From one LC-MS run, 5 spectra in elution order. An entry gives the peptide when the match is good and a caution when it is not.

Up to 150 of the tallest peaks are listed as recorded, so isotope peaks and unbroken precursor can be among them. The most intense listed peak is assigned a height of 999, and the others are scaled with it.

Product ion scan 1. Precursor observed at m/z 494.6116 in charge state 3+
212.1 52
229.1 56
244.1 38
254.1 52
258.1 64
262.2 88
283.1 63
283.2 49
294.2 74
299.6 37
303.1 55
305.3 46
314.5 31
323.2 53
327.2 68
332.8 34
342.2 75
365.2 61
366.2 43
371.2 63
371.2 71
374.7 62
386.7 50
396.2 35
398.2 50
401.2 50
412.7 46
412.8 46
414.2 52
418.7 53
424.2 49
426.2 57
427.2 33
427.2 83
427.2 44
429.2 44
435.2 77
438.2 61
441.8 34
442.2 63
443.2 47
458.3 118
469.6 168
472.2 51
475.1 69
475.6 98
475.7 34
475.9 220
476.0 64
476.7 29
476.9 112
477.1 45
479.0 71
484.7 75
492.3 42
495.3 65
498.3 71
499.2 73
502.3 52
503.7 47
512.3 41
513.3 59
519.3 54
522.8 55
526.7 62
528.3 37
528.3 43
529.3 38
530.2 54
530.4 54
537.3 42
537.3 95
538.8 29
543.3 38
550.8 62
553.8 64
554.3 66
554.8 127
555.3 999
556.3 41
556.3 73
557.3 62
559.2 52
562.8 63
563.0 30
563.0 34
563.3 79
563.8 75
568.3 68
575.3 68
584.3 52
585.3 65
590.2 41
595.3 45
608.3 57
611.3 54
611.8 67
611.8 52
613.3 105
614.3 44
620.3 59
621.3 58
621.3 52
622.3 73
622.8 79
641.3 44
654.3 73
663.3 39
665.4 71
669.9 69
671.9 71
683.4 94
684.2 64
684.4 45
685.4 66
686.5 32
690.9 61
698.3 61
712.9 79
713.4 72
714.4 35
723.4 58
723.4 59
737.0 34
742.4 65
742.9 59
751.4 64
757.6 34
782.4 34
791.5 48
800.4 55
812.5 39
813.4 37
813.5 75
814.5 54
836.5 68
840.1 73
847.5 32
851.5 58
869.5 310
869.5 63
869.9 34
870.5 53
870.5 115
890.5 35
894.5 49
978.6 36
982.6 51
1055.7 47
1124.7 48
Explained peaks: b3+ = 429.2, y4+ = 458.3, y5-H2O+ = 537.3, y5+ = 555.3, y5+ isotope = 556.3, b5+ = 613.3, b5+ isotope = 614.3, y6+ = 683.4, y7+ = 812.5, y8+ = 869.5, y9+ = 982.6, y11+ = 1124.7
First choice: K(+114.04)DAALGEKPPTIK 0.80

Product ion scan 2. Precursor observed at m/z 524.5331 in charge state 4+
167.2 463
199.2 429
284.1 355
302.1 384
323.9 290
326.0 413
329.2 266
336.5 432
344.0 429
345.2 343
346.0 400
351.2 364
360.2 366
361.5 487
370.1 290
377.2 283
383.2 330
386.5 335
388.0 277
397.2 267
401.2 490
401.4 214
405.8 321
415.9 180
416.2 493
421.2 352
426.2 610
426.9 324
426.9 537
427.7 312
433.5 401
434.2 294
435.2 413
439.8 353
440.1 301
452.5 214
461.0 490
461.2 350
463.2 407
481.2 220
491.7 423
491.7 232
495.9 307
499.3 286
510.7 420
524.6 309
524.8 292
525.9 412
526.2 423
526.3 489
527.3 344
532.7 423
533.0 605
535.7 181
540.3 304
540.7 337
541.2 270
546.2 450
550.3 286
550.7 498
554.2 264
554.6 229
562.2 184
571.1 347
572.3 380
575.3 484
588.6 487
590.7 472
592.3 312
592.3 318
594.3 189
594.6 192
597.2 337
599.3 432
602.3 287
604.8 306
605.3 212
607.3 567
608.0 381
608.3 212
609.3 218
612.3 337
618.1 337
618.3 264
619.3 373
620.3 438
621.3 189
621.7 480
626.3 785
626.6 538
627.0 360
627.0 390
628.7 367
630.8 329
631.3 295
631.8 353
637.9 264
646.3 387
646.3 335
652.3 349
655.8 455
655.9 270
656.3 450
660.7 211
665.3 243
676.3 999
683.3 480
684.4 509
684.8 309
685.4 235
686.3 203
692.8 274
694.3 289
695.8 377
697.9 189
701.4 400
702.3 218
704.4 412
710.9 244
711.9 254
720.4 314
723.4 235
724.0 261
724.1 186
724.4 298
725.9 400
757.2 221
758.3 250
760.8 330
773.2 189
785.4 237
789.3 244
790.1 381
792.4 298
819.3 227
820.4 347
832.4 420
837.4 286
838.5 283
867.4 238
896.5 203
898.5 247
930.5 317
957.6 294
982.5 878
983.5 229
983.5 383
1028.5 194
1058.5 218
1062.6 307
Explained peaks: none
First choice: not identified

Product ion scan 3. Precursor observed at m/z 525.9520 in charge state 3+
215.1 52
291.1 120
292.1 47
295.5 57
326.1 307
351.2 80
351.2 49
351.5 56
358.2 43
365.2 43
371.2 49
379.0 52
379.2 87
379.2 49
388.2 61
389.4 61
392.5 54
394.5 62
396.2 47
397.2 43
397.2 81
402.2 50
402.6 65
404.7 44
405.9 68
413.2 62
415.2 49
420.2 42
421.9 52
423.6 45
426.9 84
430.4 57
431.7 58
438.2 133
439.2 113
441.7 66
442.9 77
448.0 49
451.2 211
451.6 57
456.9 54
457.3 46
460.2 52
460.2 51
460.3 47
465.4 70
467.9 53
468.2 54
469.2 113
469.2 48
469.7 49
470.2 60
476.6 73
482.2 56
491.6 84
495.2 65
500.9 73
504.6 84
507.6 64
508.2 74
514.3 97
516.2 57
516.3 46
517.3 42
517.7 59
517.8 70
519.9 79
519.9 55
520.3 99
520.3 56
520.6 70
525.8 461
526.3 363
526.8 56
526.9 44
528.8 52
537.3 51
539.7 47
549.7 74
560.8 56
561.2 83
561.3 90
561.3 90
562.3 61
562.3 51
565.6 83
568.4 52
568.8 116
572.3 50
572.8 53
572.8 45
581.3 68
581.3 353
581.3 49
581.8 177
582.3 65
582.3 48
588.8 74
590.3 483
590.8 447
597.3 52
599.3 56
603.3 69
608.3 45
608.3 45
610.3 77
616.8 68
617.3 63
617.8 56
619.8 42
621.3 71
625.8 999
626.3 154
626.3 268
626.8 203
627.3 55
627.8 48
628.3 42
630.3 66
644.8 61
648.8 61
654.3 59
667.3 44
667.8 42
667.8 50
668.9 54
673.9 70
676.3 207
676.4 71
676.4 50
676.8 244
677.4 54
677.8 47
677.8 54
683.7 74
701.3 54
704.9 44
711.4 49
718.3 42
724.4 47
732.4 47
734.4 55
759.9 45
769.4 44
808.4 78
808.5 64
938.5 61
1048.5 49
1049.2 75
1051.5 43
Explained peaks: y3+ = 291.1, b3+ = 326.1, y8+++ = 351.2, b4-H2O+ = 379.2, b4+ = 397.2, y4+ = 438.2, y11+++ = 451.2, y7++ = 469.2, p-H2O+++ = 520.3, y9-H2O++ = 581.3, y9++ = 590.3, y10++ = 625.8, y11++ = 676.8, y6+ = 808.4
First choice: (-17.03)-QLTAELEK(+114.04)KFSGK 0.70; or (-17.03)-QLTAELEKK(+114.04)FSGK 0.25

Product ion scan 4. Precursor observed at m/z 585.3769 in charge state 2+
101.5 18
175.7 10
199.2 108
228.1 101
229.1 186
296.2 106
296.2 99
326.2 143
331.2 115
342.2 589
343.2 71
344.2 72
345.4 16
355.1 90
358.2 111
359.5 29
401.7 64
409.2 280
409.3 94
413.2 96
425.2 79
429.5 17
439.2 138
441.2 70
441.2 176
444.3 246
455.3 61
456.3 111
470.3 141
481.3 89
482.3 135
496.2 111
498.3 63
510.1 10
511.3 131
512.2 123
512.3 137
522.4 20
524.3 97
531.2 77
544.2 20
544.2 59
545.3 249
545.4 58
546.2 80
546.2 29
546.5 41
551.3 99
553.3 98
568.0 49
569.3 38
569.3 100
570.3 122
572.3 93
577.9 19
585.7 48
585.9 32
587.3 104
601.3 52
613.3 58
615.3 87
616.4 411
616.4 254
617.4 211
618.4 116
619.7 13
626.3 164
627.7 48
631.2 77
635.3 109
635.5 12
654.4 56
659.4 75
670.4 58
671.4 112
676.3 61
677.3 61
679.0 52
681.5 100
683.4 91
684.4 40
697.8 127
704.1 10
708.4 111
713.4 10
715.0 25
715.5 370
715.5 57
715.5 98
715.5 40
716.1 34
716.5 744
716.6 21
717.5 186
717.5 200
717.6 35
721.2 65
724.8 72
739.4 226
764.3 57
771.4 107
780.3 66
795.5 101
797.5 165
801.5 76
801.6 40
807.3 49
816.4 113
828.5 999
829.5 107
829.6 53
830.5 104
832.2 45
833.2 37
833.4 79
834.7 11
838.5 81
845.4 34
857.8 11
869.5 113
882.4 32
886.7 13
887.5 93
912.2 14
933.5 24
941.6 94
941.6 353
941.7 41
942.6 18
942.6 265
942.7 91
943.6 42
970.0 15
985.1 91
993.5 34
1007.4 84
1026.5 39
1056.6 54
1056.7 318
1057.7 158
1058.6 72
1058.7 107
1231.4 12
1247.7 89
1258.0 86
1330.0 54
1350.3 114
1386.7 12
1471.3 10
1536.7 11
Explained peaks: none
First choice: no confident match

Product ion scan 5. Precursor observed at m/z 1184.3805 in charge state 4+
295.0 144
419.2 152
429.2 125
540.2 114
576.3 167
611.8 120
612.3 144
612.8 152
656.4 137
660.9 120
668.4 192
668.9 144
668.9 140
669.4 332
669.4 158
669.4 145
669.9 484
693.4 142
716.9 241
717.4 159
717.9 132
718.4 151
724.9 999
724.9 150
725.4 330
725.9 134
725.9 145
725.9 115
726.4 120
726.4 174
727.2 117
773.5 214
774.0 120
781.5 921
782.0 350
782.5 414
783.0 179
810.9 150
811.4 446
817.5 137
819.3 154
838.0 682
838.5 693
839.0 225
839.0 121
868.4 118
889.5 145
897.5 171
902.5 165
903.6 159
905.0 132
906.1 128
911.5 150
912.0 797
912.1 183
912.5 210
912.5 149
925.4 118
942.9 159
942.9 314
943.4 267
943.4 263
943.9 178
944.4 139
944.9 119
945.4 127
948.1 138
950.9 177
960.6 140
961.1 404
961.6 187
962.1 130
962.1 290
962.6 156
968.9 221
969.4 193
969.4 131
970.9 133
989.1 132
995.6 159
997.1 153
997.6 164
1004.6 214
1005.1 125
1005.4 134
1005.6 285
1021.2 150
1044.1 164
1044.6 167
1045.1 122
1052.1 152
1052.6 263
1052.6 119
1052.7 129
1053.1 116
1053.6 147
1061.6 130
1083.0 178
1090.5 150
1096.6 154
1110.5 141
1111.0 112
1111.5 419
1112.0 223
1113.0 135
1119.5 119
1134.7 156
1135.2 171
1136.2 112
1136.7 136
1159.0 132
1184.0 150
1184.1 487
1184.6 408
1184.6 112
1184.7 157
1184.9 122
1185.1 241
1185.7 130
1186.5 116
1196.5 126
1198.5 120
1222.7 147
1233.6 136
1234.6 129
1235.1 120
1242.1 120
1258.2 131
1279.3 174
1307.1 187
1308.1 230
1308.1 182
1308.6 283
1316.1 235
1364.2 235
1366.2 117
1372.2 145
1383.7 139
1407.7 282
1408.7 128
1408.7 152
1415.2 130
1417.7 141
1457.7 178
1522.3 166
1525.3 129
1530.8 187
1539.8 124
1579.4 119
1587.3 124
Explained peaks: none
First choice: no confident match

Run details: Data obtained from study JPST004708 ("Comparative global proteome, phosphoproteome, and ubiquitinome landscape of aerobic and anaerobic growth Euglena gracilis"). Species sampled: Euglena gracilis. The sample: strain: NIES-48; material: cells; treatment: aerobic; medium: nitrogen-free modified Cramer-Myers medium pH 3.5; extract: K-epsilon-GG ubiquitin remnant peptide enrichment; method: timsTOF HT, 60 min gradient, DDA. The proteins underwent trypsin digestion. Fragments were measured at unit resolution, so match them within 0.5 m/z.